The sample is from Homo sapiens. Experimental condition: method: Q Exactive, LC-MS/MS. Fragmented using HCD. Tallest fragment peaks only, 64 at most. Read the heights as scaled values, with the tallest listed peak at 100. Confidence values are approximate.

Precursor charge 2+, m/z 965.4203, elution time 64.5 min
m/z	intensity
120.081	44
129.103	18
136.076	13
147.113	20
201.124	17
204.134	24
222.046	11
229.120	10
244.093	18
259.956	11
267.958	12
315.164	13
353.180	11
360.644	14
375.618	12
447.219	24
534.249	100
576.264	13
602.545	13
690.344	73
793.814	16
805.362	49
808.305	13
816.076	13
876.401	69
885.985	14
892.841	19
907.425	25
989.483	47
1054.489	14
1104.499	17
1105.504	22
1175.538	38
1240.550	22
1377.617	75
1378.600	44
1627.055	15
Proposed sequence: SSSGSFSDADLADGVSGGEGK [high]
Calculated mass: 1928.8236 Da; Share of listed intensity explained: 67%; Source protein: CD99 antigen (CD99, P14209); Protein positions: 85-105; Protein's organism: Homo sapiens
Peaks accounted for: 147.113 is y1, 204.134 is y2, 447.219 is y5, 534.249 is y6, 690.344 is y8, 805.362 is y9, 876.401 is y10, 989.483 is y11, 1104.499 is y12, 1175.538 is y13, 1377.617 is y15, 129.103 is y1-H2O, 315.164 is y3-H2O, 244.093 is b3-H2O, 808.305 is b9-H2O, 120.081 is imm(F), 1105.504 is y12 isotope